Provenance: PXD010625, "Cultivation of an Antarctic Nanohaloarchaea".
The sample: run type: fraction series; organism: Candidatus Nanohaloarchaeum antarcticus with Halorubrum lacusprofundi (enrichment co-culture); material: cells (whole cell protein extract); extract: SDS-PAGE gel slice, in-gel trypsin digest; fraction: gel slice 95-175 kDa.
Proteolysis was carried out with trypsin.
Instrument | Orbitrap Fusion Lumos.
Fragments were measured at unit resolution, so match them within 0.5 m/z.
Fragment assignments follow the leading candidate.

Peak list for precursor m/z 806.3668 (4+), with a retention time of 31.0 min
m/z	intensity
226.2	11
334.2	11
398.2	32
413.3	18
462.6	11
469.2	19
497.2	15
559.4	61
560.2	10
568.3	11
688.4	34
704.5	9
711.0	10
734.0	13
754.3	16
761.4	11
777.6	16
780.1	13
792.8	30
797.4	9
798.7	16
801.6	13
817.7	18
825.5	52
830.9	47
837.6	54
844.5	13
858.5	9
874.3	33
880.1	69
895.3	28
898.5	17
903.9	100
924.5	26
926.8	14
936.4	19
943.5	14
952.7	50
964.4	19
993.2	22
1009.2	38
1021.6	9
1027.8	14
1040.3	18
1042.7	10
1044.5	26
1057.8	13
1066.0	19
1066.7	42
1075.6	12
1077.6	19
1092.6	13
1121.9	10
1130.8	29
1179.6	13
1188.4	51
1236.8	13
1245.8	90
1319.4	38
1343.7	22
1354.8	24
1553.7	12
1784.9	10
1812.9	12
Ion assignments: y5 (559.4) | y6 (688.4) | y7 (825.5) | y7^2 (413.3) | y8 (924.5) | y14^2 (837.6) | y15^2 (895.3) | y16^2 (952.7) | y17^2 (1009.2) | y18^2 (1066.0) | y18^3 (711.0) | y19^2 (1130.8) | y19^3 (754.3) | y20^2 (1188.4) | y20^3 (792.8) | y21^2 (1245.8) | y21^3 (830.9) | y22^2 (1319.4) | y22^3 (880.1) | y23^3 (903.9) | b10 (1092.6) | y16-H2O^2 (943.5) | b2-H2O (226.2) | b4-H2O (398.2) | b5-H2O (497.2) | b6-H2O (568.3) | y23^2 or y12 (1354.8) | y5+i (560.2)
Ranked matches:
1. ENGDVAFDDENLDDYRTETVVHEPTVSR - very strong, 99%
Mods: none | Chemical formula: C135H204N38O54 | Calculated mass: 3221.4385 Da | Precursor mass error: -0.1 ppm | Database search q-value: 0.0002